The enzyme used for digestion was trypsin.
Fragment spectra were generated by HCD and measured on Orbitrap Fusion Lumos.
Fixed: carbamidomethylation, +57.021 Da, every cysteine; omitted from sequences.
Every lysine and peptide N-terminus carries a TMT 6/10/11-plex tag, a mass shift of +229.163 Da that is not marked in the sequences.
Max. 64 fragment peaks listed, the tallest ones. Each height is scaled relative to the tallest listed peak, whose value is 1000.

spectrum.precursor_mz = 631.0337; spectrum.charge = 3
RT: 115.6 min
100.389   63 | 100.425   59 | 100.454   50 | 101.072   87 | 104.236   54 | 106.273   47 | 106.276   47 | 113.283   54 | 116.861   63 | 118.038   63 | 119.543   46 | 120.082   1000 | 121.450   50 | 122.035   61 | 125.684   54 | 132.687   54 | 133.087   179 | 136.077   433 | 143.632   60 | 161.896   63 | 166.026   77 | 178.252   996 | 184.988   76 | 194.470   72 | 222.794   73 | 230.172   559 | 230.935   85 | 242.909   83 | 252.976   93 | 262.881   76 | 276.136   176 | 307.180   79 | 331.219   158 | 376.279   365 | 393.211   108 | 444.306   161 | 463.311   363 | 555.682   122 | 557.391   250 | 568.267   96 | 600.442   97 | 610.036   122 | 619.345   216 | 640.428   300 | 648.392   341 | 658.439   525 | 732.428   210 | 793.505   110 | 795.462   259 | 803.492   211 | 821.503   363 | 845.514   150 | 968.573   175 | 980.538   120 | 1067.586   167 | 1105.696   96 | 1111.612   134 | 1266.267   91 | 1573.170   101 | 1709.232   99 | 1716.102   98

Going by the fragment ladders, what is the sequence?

Neutral precursor mass: 1890.079 Da, from m/z 631.0337 at charge 3+.

Here is the y series, read from the C-terminus and starting from water plus a proton (19.018):
y1 376.279: +357.261 = K(+229.16)
y2 463.311: +87.032 = S
y4 648.392: +185.081 = a gap (could be A + N, or G + Q, in either order)
y5 795.462: +147.070 = F
Between the last y ion and the whole peptide (MH+): 1095.62 = a gap (residues unknown)

We read the b series from the N-terminus, starting from a proton (1.007):
b1 331.219: +330.212 = T with the terminal +229.16
b2 444.306: +113.087 = L/I
b3 557.391: +113.085 = L/I
b4 658.439: +101.048 = T
b5 821.503: +163.064 = Y
b6 968.573: +147.070 = F

Across the two ladders, b 968.573 to the complement of y 795.462: 128.06 = Q

Result: TLLTYFQF[185.081]SK, incomplete where a mass is shown. L stands for leucine or isoleucine, which have the same mass.

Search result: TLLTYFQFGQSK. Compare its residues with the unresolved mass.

- GQ: calculated 185.080, observed 185.081
The whole peptide comes to 1890.066 Da, against 1890.079 measured.

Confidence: 99%
Peak assignments: 101.072 -> imm(Q), 120.082 -> imm(F), 136.077 -> imm(Y), 230.172 -> intact tag, 276.136 -> int. FQ, 331.219 -> b(1), 376.279 -> y(1), 444.306 -> b(2), 463.311 -> y(2), 557.391 -> b(3), 640.428 -> b(4)-H2O, 648.392 -> y(4), 658.439 -> b(4), 793.505 -> a(5), 795.462 -> y(5), 803.492 -> b(5)-H2O, 821.503 -> b(5), 968.573 -> b(6)